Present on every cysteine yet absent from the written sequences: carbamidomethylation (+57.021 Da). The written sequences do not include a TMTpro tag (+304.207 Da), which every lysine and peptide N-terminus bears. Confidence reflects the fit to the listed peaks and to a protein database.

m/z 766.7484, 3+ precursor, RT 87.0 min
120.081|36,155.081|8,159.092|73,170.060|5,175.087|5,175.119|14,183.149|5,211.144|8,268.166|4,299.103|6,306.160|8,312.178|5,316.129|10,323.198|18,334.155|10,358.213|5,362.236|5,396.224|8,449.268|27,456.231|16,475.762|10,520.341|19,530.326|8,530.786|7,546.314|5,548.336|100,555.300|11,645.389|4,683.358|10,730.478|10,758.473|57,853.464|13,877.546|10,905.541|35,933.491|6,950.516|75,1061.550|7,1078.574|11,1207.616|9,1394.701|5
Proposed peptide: GSVPLFWEQPGLQVGSHR
Estimated confidence: high, 99%
Not ruled out: none in contention
Modified residues: only the fixed ones | Elemental formula: C99[13C]7H161N27[15N]2O28 | Monoisotopic mass: 2297.2241 Da | Precursor error: -0.3 ppm | Backbone bonds with an ion: 15 of 17 | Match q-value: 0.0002 | From protein: Synaptojanin-1 (Synj1, Q62910) | Species: Rattus norvegicus | Neutral mass: 2297.223 Da | Order not shown by the fragments: G11-L12, G15-S16
Explained peaks: imm F 120.081 | int. PG 155.081 | imm W 159.092 | y1 175.119 | int. PL-CO 183.149 | int. PL 211.144 | int. PGL 268.166 | int. FW-CO 306.160 | y2 312.178 | int. WE 316.129 | int. FW 334.155 | int. PLF 358.213 | b1 362.236 | int. QPGL 396.224 | b2 449.268 | y4 456.231 | y9++ 475.762 | a3 520.341 | b3-H2O 530.326 | y10-H2O++ 530.786 | b3 548.336 | y5 555.300 | b4 645.389 | y6 683.358 | a5 730.478 | b5 758.473 | y8 853.464 | a6 877.546 | b6 905.541 | y9-NH3 933.491 | y9 950.516 | y10-NH3 1061.550 | y10 1078.574 | y11 1207.616

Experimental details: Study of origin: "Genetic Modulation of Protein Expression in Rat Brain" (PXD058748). The biological material was derived from Rattus norvegicus. Experimental condition: material: whole brain. Peptides were produced with trypsin as the protease. Recorded with HCD fragmentation (instrument: Orbitrap Fusion).